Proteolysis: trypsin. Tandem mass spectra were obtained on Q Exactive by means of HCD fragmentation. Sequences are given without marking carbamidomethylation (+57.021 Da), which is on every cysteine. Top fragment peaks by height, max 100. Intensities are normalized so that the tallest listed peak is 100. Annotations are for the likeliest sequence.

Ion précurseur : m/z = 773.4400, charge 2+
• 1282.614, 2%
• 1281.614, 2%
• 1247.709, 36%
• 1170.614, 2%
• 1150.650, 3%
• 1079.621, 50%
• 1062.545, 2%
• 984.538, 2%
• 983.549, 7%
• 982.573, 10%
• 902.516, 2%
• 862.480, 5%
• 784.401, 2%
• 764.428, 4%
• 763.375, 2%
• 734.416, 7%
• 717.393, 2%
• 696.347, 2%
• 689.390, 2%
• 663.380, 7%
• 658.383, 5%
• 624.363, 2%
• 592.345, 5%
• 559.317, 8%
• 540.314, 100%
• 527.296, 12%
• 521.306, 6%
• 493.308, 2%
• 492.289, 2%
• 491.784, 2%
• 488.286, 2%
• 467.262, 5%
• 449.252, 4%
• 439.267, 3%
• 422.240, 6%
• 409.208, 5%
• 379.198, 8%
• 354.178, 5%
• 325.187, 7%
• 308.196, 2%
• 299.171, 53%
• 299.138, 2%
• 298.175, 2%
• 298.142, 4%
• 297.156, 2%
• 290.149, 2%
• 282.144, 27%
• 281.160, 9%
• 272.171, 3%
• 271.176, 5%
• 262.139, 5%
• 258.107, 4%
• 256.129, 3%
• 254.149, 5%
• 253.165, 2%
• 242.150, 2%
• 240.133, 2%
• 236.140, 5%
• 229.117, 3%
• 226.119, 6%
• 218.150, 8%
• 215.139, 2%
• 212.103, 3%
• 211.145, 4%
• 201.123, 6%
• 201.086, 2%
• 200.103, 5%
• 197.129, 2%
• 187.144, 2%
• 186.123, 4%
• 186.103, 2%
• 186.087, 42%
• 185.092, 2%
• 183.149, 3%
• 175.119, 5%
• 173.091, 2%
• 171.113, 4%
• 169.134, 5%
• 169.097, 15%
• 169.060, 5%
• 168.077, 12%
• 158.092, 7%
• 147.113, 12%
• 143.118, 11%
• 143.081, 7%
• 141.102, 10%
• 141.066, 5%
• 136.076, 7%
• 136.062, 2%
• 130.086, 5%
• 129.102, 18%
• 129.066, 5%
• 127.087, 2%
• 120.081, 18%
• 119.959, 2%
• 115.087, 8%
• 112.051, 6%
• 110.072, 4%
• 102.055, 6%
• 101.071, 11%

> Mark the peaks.
a(1)+ = 101.071, int AA-CO = 115.087, y(1)-H2O+ = 129.102, y(1)-NH3+ = 130.086, int PA-CO = 141.102, int AA = 143.081, int GL-CO = 143.118, y(1)+ = 147.113, a(2)+ = 158.092, b(2)-H2O+ = 168.077, b(2)-NH3+ = 169.060, int PA = 169.097, int GL = 171.113, int LP-CO = 183.149, b(2)+ = 186.087, int AQ = 200.103, y(2)-NH3+ = 201.123, int LP = 211.145, y(2)+ = 218.150, int VAA = 242.150, a(3)+ = 271.176, b(3)-H2O+ = 281.160, b(3)-NH3+ = 282.144, b(3)+ = 299.171, int PPL = 308.196, int PLN = 325.187, b(4)-NH3+ = 379.198, int PPLN = 422.240, a(5)+ = 439.267, b(5)-H2O+ = 449.252, b(5)+ = 467.262, y(5)+ = 488.286, y(10)++ = 491.784, y(10)++ isotope = 492.289, int PPLNV = 521.306, y(11)++ = 540.314, y(6)+ = 559.317, int PPLNVA = 592.345, y(13)++ = 624.363, y(7)+ = 658.383, parent-H2O++ = 764.428, y(10)+ = 982.573, y(11)+ = 1079.621, y(12)+ = 1150.650, y(13)+ = 1247.709

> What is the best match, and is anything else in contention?
QGLPAPPLNVAAAQAK
Probability: 0.99

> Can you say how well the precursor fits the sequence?
The theoretical m/z is 773.4410, which gives an error of -1.3 ppm.

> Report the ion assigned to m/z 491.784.
m/z 491.784 is assigned as y(10)++, that is, the last 10 residues (PLNVAAAQAK), charge 2+.